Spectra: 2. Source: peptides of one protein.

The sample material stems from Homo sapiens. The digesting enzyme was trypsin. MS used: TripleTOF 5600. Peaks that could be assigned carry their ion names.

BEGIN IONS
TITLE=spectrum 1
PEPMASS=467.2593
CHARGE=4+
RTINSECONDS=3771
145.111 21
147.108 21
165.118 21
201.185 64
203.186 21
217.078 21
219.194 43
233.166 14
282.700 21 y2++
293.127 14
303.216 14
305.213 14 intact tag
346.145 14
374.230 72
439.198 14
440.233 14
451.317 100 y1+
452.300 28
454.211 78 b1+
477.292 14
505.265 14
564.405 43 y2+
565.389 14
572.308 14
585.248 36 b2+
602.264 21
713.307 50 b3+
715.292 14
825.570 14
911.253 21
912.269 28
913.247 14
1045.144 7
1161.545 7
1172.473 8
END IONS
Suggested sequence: (+304.21)-C(+45.99)MQLTDFILK(+304.21) (firm, 99%)

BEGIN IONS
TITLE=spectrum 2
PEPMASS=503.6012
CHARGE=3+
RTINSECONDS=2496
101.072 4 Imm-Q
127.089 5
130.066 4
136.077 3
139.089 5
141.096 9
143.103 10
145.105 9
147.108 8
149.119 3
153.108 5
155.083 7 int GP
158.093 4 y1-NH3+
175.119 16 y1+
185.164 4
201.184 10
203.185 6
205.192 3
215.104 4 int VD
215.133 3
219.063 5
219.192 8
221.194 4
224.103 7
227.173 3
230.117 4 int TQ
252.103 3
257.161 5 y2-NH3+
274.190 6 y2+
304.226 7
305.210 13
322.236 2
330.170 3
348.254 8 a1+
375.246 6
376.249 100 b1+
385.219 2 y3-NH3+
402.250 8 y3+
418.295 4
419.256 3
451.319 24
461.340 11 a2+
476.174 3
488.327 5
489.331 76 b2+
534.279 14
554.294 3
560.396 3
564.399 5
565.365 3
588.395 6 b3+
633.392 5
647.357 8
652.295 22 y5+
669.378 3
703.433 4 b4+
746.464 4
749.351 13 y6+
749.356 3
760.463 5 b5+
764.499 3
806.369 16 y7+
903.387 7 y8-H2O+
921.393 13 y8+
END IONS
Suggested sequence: (+304.21)-ALVDGPC(+45.99)TQVR (firm, 99%)

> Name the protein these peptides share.
Large ribosomal subunit protein eL14 (RPL14, P50914).

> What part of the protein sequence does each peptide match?
ALVDGPCTQVR (36-46), CMQLTDFILK (54-63).

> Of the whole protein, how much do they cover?
That is 21 of 215 residues, so 10%.